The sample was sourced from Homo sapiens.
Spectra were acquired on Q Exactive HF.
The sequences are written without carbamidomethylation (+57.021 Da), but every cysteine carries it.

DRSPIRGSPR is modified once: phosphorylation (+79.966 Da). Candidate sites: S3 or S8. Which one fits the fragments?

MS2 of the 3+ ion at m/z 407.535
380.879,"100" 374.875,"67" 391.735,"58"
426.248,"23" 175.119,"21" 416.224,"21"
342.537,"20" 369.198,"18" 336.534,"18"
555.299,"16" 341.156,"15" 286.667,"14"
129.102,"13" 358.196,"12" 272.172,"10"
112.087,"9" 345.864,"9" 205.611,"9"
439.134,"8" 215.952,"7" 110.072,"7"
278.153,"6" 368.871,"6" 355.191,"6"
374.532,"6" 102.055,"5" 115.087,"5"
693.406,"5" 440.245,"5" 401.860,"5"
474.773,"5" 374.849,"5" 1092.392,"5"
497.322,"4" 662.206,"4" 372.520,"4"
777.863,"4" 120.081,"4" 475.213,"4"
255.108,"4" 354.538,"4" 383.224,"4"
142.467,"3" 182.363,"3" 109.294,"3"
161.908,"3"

For y(5) 2+ at 286.667, y(7) 2+ at 391.735 and y(4) at 416.224, S3 gives a match and placement on S8 gives none. The modified residue is S3: DRS[Phospho]PIRGSPR.

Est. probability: 0.99
Fragment annotation: 374.875: prec-H3PO4 3+ | 391.735: y(7) 2+ | 426.248: y(8)-H3PO4 2+ | 175.119: y(1) | 416.224: y(4) | 369.198: y(9) 3+ | 555.299: y(5)-NH3 | 341.156: b(3)-H3PO4 | 286.667: y(5) 2+ | 272.172: y(2) | 112.087: R-NH3 immonium | 439.134: b(3) | 278.153: y(5)-NH3 2+ | 401.860: prec-NH3 3+ | 475.213: b(8) 2+ | 255.108: b(2)-NH3 | 383.224: y(7)-NH3 2+